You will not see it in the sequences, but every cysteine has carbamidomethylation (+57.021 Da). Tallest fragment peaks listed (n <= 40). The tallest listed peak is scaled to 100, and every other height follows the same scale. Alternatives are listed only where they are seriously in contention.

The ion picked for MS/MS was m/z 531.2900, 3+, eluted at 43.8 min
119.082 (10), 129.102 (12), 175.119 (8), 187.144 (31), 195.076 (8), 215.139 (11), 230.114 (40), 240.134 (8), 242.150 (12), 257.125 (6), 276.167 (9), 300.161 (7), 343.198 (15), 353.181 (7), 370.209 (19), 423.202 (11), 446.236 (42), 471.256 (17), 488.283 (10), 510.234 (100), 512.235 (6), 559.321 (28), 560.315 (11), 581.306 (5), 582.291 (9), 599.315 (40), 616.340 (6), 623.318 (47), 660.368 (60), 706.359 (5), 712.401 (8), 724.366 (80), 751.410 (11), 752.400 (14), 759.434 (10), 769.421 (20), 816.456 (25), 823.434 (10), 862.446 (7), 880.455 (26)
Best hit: TQLQQLGVTLSM(+15.99)TR
ID confidence: 99%
Calculated monoisotopic mass: 1590.8399 Da
Precursor error: +5.2 ppm
Share of listed intensity explained: 90%
Bonds covered: 12 of 13
Organism: Homo sapiens
Measured neutral mass: 1590.848 Da
Residues whose order the peaks leave open: T1-Q2
Annotation:
119.082 10 unknown
129.102 12 unknown
175.119 8 y1
187.144 31 int(TL-CO)
195.076 8 unknown
215.139 11 int(TL)
230.114 40 b2
240.134 8 unknown
242.150 12 int(QL)
257.125 6 int(QQ)
276.167 9 y2
300.161 7 unknown
343.198 15 b3
353.181 7 unknown
370.209 19 int(QLQ)
423.202 11 y3
446.236 42 y4-CH4SO
471.256 17 b4
488.283 10 unknown
510.234 100 y4
512.235 6 unknown
559.321 28 y5-CH4SO
560.315 11 unknown
581.306 5 b5-H2O
582.291 9 b5-NH3
599.315 40 b5
616.340 6 unknown
623.318 47 y5
660.368 60 y6-CH4SO
706.359 5 y6-H2O
712.401 8 b6
724.366 80 y6
751.410 11 b7-H2O
752.400 14 b7-NH3
759.434 10 y7-CH4SO
769.421 20 b7
816.456 25 y8-CH4SO
823.434 10 y7
862.446 7 y8-H2O
880.455 26 y8

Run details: The biological material was derived from Homo sapiens. Digestion enzyme: trypsin. The peptide ions were fragmented by HCD.